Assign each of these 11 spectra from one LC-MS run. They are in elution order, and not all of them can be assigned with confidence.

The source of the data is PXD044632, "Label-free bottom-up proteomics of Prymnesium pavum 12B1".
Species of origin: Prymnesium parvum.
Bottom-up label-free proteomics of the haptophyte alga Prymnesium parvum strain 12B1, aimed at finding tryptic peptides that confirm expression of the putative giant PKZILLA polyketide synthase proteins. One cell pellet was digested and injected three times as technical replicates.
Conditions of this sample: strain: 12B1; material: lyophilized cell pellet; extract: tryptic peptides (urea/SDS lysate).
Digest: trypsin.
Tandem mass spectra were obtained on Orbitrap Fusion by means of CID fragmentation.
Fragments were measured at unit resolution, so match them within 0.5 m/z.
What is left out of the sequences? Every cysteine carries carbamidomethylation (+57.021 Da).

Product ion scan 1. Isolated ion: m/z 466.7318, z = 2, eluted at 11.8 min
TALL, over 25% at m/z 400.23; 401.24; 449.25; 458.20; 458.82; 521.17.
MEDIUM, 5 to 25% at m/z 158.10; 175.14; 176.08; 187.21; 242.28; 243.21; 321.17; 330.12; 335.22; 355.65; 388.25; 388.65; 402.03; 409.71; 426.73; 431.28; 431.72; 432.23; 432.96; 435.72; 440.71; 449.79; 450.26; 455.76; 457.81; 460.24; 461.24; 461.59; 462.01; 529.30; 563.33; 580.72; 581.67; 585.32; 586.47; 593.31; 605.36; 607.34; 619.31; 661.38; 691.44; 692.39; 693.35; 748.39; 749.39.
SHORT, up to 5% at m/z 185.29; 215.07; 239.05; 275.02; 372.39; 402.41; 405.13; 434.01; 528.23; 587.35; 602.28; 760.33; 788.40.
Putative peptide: not identified
Measured neutral mass: 931.449 Da

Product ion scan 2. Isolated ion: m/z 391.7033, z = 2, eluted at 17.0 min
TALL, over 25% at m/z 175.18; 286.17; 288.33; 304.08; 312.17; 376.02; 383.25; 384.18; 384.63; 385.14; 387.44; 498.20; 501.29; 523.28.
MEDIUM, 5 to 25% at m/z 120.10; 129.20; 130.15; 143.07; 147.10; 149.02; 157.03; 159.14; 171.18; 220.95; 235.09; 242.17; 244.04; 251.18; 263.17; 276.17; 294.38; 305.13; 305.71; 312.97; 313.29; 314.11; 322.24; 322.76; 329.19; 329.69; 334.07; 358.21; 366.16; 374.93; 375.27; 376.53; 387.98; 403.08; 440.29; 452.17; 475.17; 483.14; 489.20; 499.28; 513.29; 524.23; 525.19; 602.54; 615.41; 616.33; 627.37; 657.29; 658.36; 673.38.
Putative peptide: no confident match
Measured neutral mass: 781.392 Da

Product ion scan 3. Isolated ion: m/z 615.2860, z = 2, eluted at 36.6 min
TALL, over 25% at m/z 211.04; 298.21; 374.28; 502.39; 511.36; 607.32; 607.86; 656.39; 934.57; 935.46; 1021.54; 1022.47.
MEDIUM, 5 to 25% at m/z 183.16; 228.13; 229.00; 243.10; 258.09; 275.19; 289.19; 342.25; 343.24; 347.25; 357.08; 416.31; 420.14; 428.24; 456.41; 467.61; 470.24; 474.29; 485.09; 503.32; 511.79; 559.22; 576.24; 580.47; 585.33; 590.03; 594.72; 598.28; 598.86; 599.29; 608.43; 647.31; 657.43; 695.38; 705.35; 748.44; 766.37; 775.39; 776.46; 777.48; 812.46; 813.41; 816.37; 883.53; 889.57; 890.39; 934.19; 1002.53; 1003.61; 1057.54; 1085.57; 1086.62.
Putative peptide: no confident match
Measured neutral mass: 1228.557 Da

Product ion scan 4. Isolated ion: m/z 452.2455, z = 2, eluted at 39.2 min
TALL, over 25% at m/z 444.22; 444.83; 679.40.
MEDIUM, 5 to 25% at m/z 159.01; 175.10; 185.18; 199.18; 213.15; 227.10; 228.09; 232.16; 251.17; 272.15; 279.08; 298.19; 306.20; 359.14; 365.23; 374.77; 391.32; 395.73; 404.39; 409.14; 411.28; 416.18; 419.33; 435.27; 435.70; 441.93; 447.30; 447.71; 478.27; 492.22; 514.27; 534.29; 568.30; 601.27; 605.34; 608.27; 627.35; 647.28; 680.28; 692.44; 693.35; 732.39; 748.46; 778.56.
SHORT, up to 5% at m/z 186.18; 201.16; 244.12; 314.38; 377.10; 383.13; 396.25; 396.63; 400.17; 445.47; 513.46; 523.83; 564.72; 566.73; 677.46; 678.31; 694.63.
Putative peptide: not identified
Measured neutral mass: 902.476 Da

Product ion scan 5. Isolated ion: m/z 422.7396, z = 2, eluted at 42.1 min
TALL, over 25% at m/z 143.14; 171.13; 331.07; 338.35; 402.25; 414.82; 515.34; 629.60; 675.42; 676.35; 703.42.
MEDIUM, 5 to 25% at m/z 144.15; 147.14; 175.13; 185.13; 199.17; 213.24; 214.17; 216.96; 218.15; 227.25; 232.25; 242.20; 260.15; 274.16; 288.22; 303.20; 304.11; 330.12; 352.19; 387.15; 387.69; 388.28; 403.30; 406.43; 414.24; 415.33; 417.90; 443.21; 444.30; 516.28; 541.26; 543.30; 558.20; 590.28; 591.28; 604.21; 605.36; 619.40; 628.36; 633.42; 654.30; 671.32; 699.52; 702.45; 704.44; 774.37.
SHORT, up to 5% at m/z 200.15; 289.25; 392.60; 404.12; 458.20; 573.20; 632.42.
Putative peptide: no peptide assigned
Measured neutral mass: 843.465 Da

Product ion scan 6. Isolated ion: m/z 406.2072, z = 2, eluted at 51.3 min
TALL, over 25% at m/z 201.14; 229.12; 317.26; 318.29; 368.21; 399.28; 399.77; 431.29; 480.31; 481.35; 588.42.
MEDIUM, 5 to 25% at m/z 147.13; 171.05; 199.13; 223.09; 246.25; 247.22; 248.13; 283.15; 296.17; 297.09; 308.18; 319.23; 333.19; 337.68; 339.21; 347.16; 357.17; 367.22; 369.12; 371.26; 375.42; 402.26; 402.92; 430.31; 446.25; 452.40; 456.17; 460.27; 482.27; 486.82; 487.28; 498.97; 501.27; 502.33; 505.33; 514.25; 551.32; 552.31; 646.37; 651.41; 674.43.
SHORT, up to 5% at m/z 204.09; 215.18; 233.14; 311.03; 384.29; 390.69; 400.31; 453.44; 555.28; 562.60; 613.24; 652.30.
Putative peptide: no reliable match
Measured neutral mass: 810.400 Da

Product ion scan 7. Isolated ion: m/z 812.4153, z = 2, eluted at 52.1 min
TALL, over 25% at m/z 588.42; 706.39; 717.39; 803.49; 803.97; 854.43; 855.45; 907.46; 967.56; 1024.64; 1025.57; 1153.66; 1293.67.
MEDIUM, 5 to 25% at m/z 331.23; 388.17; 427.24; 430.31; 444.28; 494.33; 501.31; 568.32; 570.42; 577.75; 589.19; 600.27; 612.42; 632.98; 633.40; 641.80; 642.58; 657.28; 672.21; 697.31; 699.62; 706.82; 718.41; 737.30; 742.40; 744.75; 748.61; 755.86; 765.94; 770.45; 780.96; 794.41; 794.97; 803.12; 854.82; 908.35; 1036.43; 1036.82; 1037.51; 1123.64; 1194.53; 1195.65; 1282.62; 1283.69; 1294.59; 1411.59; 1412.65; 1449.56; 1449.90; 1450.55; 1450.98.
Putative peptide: not identified
Measured neutral mass: 1622.816 Da

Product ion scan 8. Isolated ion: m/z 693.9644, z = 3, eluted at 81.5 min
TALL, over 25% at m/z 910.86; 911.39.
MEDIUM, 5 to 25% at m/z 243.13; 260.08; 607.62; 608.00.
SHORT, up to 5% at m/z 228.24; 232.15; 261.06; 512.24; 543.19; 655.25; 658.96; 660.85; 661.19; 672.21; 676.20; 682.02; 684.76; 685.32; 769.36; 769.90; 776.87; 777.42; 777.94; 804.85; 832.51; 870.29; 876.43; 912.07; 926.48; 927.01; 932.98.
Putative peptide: VCPDAGCGPGVFMASHFDR
Confidence: very likely, 85%
Competing matches: none
Elemental formula: C88H130N26O27S3
Precursor error: -2.3 ppm
Cleavages seen: 2 of 18
From protein: Ubiquitin-like domain-containing protein (AB1Y20_016186, A0AB34IEJ0)
Residues: 163-181
Measured neutral mass: 2078.871 Da
Residues whose order the peaks leave open: V1-C2, P3-A5, G6-R19
Labelled peaks: 769.36 (y14++), 910.86 (y17++ +PDA), 607.62 (y17+++), 260.08 (b2 +VC)

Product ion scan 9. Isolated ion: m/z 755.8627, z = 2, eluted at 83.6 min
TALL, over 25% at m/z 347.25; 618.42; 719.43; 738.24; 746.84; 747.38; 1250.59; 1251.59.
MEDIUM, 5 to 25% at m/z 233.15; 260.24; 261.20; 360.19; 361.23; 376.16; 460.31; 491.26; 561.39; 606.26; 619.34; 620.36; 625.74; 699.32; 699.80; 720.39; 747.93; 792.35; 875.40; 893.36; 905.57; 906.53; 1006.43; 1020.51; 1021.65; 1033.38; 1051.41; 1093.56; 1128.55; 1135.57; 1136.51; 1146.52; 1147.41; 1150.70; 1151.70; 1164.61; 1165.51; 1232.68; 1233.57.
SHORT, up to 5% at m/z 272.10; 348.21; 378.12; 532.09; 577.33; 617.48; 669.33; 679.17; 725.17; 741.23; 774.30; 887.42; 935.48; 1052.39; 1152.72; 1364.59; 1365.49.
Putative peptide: none found
Measured neutral mass: 1509.711 Da

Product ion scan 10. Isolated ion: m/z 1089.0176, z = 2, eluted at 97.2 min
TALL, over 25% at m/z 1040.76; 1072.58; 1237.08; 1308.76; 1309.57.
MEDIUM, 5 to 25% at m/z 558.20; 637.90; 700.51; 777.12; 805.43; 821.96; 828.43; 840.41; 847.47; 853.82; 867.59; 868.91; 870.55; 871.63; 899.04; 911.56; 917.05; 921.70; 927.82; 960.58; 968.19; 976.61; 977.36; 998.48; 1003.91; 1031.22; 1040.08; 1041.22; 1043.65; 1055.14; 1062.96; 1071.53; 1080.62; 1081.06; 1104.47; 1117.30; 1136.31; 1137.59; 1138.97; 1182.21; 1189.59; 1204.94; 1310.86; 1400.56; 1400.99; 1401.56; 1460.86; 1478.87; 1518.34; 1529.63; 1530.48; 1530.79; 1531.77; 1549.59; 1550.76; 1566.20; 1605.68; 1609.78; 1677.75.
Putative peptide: no peptide assigned
Measured neutral mass: 2176.021 Da

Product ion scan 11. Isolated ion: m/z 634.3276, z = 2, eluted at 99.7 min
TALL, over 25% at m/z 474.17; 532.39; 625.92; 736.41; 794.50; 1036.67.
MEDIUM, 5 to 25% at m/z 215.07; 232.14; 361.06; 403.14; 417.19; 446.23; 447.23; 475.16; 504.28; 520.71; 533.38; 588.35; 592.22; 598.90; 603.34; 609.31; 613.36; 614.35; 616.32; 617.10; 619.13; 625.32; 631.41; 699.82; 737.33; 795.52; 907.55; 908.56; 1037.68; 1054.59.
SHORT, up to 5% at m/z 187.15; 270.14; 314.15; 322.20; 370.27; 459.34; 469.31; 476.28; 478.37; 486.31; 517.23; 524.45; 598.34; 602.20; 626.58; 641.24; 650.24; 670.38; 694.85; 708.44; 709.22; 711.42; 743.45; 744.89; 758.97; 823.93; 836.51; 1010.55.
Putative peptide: SICYRDLKGR
Confidence: toss-up, 55%
Competing matches: none
Measured neutral mass: 1266.641 Da
Labelled peaks: 232.14 (y2 +GR), 588.35 (y5 +DLK), 907.55 (y7 +YR), 361.06 (b3 +SIC), 524.45 (b4 +Y), 1036.67 (b8), 625.32 (p-H2O++), 1037.68 (b8 13C)